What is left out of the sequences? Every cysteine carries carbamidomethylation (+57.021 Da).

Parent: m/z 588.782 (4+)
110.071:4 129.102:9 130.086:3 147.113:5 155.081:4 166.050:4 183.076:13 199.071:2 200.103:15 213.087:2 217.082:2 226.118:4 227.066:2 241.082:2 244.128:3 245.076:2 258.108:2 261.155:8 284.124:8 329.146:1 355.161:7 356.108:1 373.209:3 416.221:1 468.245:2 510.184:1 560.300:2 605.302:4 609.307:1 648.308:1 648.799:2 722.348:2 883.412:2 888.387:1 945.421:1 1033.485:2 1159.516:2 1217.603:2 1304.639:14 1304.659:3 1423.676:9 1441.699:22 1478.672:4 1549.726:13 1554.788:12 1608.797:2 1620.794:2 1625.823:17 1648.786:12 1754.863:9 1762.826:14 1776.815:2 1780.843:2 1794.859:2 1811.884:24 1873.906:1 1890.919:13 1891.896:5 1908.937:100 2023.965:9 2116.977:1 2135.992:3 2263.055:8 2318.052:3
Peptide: AQEDPGEALHSALSDRDEAVNK 0.99
Molecular formula: C96H154N30O39
Calculated mass: 2351.0989 Da
Intensity explained: 80%
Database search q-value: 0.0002
Neutral mass: 2351.099 Da
Order taken from the database: A1-Q2, A12-L13, S14-D15, R16-D17, E18-V20
Ion assignments:
110.071 4 immonium H
129.102 9 y1-18
130.086 3 y1-17
147.113 5 y1
155.081 4 internal PG
166.050 4 n/a
183.076 13 b2-17
199.071 2 n/a
200.103 15 b2
213.087 2 internal DP
217.082 2 internal ED-28
226.118 4 n/a
227.066 2 internal ED-18
241.082 2 n/a
244.128 3 y2-17
245.076 2 internal ED
258.108 2 internal QE
261.155 8 y2
284.124 8 internal PGE
329.146 1 b3
355.161 7 internal PGEA
356.108 1 n/a
373.209 3 n/a
416.221 1 y7^2
468.245 2 internal PGEAL
510.184 1 n/a
560.300 2 y5
605.302 4 internal PGEALH
609.307 1 y11^2
648.308 1 n/a
648.799 2 n/a
722.348 2 n/a
883.412 2 n/a
888.387 1 b17-17^2
945.421 1 n/a
1033.485 2 y9
1159.516 2 n/a
1217.603 2 y11
1304.639 14 y12
1304.659 3 n/a
1423.676 9 y13-18
1441.699 22 y13
1478.672 4 n/a
1549.726 13 n/a
1554.788 12 y14
1608.797 2 y15-17
1620.794 2 n/a
1625.823 17 y15
1648.786 12 n/a
1754.863 9 y16
1762.826 14 n/a
1776.815 2 n/a
1780.843 2 n/a
1794.859 2 y17-17
1811.884 24 y17
1873.906 1 n/a
1890.919 13 y18-18
1891.896 5 y18-17
1908.937 100 y18
2023.965 9 y19
2116.977 1 n/a
2135.992 3 y20-17
2263.055 8 y21-18
2318.052 3 n/a

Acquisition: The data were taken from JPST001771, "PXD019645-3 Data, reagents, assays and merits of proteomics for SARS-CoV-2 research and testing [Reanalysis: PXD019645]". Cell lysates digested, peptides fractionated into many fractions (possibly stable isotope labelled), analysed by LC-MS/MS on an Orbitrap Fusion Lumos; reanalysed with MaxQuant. Protease used: trypsin. Mass spectrometer used: Orbitrap Fusion Lumos.